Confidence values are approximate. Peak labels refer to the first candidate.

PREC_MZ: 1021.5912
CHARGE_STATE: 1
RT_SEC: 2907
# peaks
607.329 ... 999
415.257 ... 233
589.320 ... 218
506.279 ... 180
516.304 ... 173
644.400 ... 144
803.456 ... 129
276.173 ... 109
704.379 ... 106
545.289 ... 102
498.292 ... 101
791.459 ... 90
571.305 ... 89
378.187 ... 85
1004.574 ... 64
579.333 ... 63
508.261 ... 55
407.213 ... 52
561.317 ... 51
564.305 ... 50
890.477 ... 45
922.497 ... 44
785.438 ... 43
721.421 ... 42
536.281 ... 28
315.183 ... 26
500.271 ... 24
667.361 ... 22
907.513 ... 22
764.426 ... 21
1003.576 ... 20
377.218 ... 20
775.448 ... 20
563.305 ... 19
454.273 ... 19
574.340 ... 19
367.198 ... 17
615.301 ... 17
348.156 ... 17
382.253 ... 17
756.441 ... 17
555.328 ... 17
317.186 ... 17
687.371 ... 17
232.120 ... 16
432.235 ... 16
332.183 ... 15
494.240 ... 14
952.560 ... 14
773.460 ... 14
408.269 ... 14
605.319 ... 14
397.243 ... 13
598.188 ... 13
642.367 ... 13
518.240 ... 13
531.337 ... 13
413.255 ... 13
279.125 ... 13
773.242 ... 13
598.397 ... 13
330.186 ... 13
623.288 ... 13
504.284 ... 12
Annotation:
* 415.26 = y4
* 516.30 = y5 +T
* 644.40 = y6 +K
* 791.46 = y7 +F
* 922.50 = y8 +M
* 378.19 = b3 +VMF
* 506.28 = b4 +K
* 607.33 = b5 +T
* 704.38 = b6 +P
* 803.46 = b7 +V
* 890.48 = b8 +S
* 397.24 = y4-H2O
* 498.29 = y5-H2O
* 773.46 = y7-H2O
* 589.32 = b5-H2O
* 687.37 = b6-NH3
* 785.44 = b7-H2O
* 579.33 = a5
* 775.45 = a7
* 1003.58 = p-H2O
* 1004.57 = p-NH3
* 276.17 = int. FK
* 377.22 = int. FKT
* 407.21 = int. MFK
* 508.26 = int. MFKT
Ranked matches:
#1 VMFKTPVSI: 99%
Mods: none; Elemental formula: C48H80N10O12S; Calculated monoisotopic mass: 1020.5678 Da; Error: +15.8 ppm; Bonds covered: 8 of 8; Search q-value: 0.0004; Species: Homo sapiens; Order taken from the database: none

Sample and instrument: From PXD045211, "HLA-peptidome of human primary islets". Sample origin: Homo sapiens. Conditions of this sample: material: pancreatic islets; clinical group: non-diabetic donor; treatment: none (untreated); extract: HLA class I-bound peptides (W6/32 immunoprecipitation). No digest: the peptides were measured without adding a protease. The data come from timsTOF SCP.